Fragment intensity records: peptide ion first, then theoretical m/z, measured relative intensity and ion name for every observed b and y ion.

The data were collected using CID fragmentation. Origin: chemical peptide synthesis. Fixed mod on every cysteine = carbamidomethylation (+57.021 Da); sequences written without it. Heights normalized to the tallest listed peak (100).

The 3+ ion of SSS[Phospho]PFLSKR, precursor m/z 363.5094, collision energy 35
175.071, 31 <b2>; 195.627, 4 <y3^2+>; 252.169, 8 <y4^2+>; 303.214, 4 <y2>;
325.703, 15 <y5^2+>; 342.070, 7 <b3>; 374.229, 66 <y6^2+>; 390.246, 13 <y3>;
439.122, 3 <b4>; 457.728, 100 <y7^2+>; 501.244, 24 <y8^2+>; 503.330, 10 <y4>;
586.191, 3 <b5>; 650.398, 2 <y5>

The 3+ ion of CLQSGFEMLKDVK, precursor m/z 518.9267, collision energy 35
246.181, 64 <y2>; 274.122, 11 <b2>; 361.208, 1 <y3>; 367.217, 1 <y6^2+>;
402.181, 10 <b3>; 431.739, 1 <y7^2+>; 489.303, 5 <y4>; 505.273, 3 <y8^2+>;
546.234, 1 <b5>; 577.300, 32 <y10^2+>; 602.387, 2 <y5>; 641.329, 49 <y11^2+>;
655.299, 100 <b11^2+>; 693.302, 2 <b6>; 697.871, 6 <y12^2+>; 733.428, 3 <y6>;
822.345, 3 <b7>; 953.386, 2 <b8>; 1066.470, 4 <b9>

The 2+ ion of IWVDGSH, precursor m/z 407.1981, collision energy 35
156.077, 1 <y1>; 300.171, 64 <b2>; 350.656, 2 <y6^2+>; 399.239, 5 <b3>;
415.157, 9 <y4>; 514.266, 100 <b4>; 700.305, 8 <y6>

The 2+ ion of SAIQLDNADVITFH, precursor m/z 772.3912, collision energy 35
272.160, 6 <b3>; 303.145, 7 <y2>; 400.219, 11 <b4>; 404.193, 53 <y3>;
513.303, 22 <b5>; 517.277, 58 <y4>; 616.345, 16 <y5>; 628.330, 45 <b6>;
636.815, 30 <y11^2+>; 693.357, 55 <y12^2+>; 728.875, 1 <y13^2+>; 731.372, 34 <y6>;
742.373, 7 <b7>; 802.409, 22 <y7>; 813.410, 12 <b8>; 916.452, 31 <y8>;
928.437, 9 <b9>; 1027.505, 35 <b10>; 1031.479, 100 <y9>; 1140.589, 47 <b11>;
1144.563, 68 <y10>; 1241.637, 4 <b12>; 1272.622, 15 <y11>; 1388.706, 3 <b13>

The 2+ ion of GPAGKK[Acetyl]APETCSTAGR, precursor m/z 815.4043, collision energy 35
283.140, 4 <b4>; 303.178, 2 <y3>; 411.235, 12 <b5>; 491.257, 3 <y5>;
525.238, 4 <y10^2+>; 581.341, 15 <b6>; 651.288, 5 <y6>; 652.378, 47 <b7>;
674.338, 7 <y12^2+>; 702.849, 38 <y13^2+>; 738.367, 5 <y14^2+>; 752.336, 11 <y7>;
786.894, 1 <y15^2+>; 878.473, 7 <b9>; 978.431, 100 <y9>; 979.521, 51 <b10>;
1049.468, 68 <y10>; 1139.551, 1 <b11>; 1219.574, 36 <y11>; 1327.631, 2 <b13>;
1347.669, 1 <y12>; 1398.668, 1 <b14>; 1404.690, 2 <y13>; 1455.690, 1 <b15>

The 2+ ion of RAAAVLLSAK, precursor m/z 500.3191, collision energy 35
147.113, 15 <y1>; 218.150, 27 <y2>; 228.146, 2 <b2>; 291.690, 9 <b6^2+>;
299.183, 1 <b3>; 305.182, 59 <y3>; 348.232, 10 <b7^2+>; 370.220, 5 <b4>;
386.750, 2 <y8^2+>; 391.748, 15 <b8^2+>; 418.266, 27 <y4>; 427.266, 3 <b9^2+>;
469.288, 56 <b5>; 531.350, 15 <y5>; 582.372, 98 <b6>; 630.419, 4 <y6>;
695.456, 100 <b7>; 701.456, 3 <y7>; 772.493, 6 <y8>; 782.488, 62 <b8>;
843.530, 13 <y9>; 853.525, 94 <b9>

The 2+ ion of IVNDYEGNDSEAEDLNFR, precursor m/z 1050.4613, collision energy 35
322.187, 9 <y2>; 327.203, 1 <b3>; 436.230, 29 <y3>; 442.230, 9 <b4>;
549.314, 29 <y4>; 598.265, 1 <y10^2+>; 605.293, 8 <b5>; 655.286, 2 <y11^2+>;
664.341, 52 <y5>; 683.797, 2 <y12^2+>; 734.336, 14 <b6>; 748.318, 4 <y13^2+>;
791.357, 6 <b7>; 793.384, 36 <y6>; 829.850, 9 <y14^2+>; 864.421, 68 <y7>;
887.364, 6 <y15^2+>; 905.400, 11 <b8>; 944.385, 50 <y16^2+>; 993.464, 23 <y8>;
1020.427, 35 <b9>; 1080.496, 36 <y9>; 1107.459, 2 <b10>; 1195.523, 36 <y10>;
1236.501, 16 <b11>; 1307.539, 12 <b12>; 1309.566, 16 <y11>; 1366.587, 100 <y12>;
1436.581, 20 <b13>; 1495.630, 51 <y13>; 1551.608, 16 <b14>; 1658.693, 19 <y14>;
1664.692, 13 <b15>; 1773.720, 10 <y15>; 1778.735, 7 <b16>; 1887.763, 4 <y16>;
1925.804, 8 <b17>